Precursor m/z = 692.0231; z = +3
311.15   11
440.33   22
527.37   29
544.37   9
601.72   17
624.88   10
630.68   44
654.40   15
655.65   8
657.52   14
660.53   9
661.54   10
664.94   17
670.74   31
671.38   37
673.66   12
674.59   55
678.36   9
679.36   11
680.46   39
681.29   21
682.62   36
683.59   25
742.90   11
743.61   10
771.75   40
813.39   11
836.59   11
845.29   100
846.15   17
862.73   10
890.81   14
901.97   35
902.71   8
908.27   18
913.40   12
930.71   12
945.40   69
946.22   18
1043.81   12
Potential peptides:
* NASIFGHSM[Oxidation]GGHGALTIFLK, probability 99%
Calculated mass: 2073.0466 Da
Bonds covered: 10 of 19
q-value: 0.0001
Order not shown by the fragments: S8-H12, G13-A14, L15-F18, L19-K20
Ions assigned:
mz,ion
601.72,y17+++
630.68,y18+++ or y12++
654.40,y19+++
670.74,b14++
674.59,y13++
742.90,y14++
771.75,y15++
845.29,y16++
862.73,y8
901.97,y17++
908.27,b18++
945.40,y18++

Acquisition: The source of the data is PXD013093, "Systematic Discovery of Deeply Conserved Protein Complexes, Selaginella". organism=Selaginella moellendorffii. Conditions of this sample: run type: fraction series; material: green tissue; extract: native protein extract, size exclusion chromatography; fraction: SEC fraction 20. Digestion protease: trypsin. MS/MS acquired on Orbitrap Fusion Lumos. MS2 resolution: low (0.5 m/z tolerance).